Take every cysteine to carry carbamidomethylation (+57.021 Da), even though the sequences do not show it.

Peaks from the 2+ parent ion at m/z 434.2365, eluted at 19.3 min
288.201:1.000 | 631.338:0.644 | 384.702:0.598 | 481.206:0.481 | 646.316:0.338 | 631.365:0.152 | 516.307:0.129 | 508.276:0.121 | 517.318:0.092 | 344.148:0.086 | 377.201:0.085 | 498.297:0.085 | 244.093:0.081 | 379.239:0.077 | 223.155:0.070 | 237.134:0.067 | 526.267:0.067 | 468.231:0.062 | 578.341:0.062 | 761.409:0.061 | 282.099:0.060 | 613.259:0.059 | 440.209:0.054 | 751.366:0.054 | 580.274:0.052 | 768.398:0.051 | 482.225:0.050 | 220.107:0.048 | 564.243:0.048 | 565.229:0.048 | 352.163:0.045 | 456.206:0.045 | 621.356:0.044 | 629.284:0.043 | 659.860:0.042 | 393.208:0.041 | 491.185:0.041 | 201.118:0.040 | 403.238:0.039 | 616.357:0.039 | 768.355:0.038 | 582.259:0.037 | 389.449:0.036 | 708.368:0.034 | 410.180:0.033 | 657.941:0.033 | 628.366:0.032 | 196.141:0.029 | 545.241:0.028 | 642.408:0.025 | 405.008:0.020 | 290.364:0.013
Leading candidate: VHDLDLR
ID confidence: high
Mods: none
Elemental formula: C37H62N12O12
Share of listed intensity explained: 57%
Cleavages seen: 5 of 6
Matched peaks: 237.134 (b2), 288.201 (y2), 352.163 (b3), 384.702 (y6^2+), 403.238 (y3), 481.206 (int HDLD), 498.297 (y4-H2O), 516.307 (y4), 580.274 (b5), 631.338 (y5), 751.366 (y6-NH3), 768.398 (y6)

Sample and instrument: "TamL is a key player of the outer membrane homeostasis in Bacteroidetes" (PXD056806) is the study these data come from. The sample was sourced from Flavobacterium johnsoniae. The sample: medium: CYE medium. Protease used: trypsin. The instrument used was timsTOF Pro.